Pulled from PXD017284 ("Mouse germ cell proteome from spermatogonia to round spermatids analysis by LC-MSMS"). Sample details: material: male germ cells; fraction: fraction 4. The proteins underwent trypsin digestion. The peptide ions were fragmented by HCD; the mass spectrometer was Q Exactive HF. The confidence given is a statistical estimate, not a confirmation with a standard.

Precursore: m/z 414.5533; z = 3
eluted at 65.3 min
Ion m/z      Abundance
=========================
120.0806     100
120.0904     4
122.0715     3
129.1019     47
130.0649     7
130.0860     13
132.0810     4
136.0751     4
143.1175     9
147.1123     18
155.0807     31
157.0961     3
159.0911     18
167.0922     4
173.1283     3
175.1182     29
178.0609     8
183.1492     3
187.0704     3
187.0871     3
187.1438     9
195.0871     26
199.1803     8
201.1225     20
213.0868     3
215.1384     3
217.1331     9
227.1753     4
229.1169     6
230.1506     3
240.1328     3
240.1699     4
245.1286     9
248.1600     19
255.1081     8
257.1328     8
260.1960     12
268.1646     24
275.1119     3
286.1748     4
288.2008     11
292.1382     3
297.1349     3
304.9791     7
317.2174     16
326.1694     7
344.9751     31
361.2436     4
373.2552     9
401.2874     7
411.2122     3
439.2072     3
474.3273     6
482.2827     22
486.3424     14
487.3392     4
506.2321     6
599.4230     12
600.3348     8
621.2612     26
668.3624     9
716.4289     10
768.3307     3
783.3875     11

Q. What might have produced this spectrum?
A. DRFSDFLLTK
Assignment confidence: confident

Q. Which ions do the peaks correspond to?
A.
120.0806,imm. F
129.1019,y1-H2O
130.0860,y1-NH3
147.1123,y1
230.1506,y2-H2O
248.1600,y2
255.1081,b2-NH3
361.2436,y3
474.3273,y4
506.2321,b4
621.2612,b5
768.3307,b6
Further peaks fit a co-eluting peptide: GHPFFEGVDWGHIR, 4+, precursor 414.20. Ions: y1 175.1182, b2 195.0871, y2 288.2008, b3 292.1382, b4 439.2072, y4 482.2827, y5 668.3624, y6 783.3875